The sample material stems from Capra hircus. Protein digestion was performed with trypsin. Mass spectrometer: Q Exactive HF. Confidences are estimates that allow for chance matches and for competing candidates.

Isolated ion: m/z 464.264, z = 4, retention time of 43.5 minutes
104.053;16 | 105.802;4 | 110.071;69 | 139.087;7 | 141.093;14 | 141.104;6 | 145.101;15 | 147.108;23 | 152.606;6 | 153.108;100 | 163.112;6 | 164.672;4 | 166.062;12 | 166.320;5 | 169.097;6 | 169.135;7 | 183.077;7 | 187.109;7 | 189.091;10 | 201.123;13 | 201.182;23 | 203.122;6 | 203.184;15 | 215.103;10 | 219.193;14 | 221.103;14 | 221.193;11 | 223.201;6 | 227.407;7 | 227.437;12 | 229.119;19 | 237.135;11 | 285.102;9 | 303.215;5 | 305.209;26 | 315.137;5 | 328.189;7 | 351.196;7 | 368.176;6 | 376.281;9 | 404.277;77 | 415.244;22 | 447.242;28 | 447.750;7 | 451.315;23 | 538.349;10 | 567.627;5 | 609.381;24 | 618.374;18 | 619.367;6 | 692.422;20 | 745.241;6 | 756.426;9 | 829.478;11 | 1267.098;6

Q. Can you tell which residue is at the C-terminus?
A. That is lysine (K).

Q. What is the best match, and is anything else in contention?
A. {"(+304.21)-VVDLMVHM(+15.99)ASK(+304.21)": "near certain, 98%"}

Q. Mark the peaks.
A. {"104.053": "imm. M", "110.071": "imm. H", "305.209": "whole tag", "368.176": "int MVH", "376.281": "a_1", "404.277": "b_1", "415.244": "y_5-CH4SO++", "447.242": "y_5++", "451.315": "y_1", "538.349": "y_2", "609.381": "y_3", "618.374": "b_3", "692.422": "y_4-CH4SO", "756.426": "y_4", "829.478": "y_5-CH4SO"}

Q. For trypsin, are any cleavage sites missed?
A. Zero missed sites.

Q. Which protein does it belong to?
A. Glyceraldehyde-3-phosphate dehydrogenase (GAPDH, A0A452FNW6), residues 322 to 332 (shared; other genes: 6).

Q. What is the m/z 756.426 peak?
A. The ion observed at m/z 756.426 is y_4. It represents the last 4 residues (MASK), charge 1+.

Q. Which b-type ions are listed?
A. b1 and b3.